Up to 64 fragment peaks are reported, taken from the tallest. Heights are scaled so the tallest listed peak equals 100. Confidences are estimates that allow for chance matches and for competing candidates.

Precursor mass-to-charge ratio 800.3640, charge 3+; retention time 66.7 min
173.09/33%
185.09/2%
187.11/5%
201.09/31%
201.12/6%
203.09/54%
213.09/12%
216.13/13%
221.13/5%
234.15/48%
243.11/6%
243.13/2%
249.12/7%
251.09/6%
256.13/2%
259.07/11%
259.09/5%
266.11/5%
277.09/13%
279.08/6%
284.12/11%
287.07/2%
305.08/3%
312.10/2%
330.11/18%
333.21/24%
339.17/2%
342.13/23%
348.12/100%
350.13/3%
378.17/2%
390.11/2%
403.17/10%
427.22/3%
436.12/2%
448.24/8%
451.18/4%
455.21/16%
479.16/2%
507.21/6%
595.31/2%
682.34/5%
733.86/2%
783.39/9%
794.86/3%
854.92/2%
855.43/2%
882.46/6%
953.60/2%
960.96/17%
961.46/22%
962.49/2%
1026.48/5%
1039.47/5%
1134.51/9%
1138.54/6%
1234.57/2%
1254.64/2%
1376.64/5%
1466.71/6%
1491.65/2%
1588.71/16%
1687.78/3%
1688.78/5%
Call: AEM(+15.99)MPDELPDRSEVTSFDVSK
Posterior probability: 99%
Formula: C100H159N25O39S2; Error: +1.4 ppm; Bonds covered: 13 of 20; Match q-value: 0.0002; Residues whose order the peaks leave open: A1-E2, P5-D6, E7-L8, P9-D10, R11-E13, S20-K21
Fragment annotation:
ion	m/z
y2 +SK	234.15
y3 +V	333.21
y4 +D	448.24
y5 +F	595.31
y6 +S	682.34
y7 +T	783.39
y8 +V	882.46
y11 +RSE	1254.64
y13 +PD	1466.71
y13++	733.86
y15++ +EL	854.92
y17++ +PD	960.96
y18++ +M	1026.48
b2 +AE	201.09
b3 +M(+15.99)	348.12
b4 +M	479.16
y2-H2O	216.13
b3-CH4SO	284.12
b3-H2O	330.11
a2	173.09
int PD-CO	185.09
int VS	187.11
int VT	201.12
int PD	213.09
int EL	243.13
int M(+15.99)M-CO	251.09
int EM(+15.99)-H2O	259.07
int EM(+15.99)	277.09
int M(+15.99)M	279.08
int PDE	342.13
int SFD	350.13
int TSFD	451.18
int PDEL	455.21
y15++ iso1	855.43
y17++ iso1	961.46

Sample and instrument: For digestion, trypsin was used. The measurements were made on Q Exactive.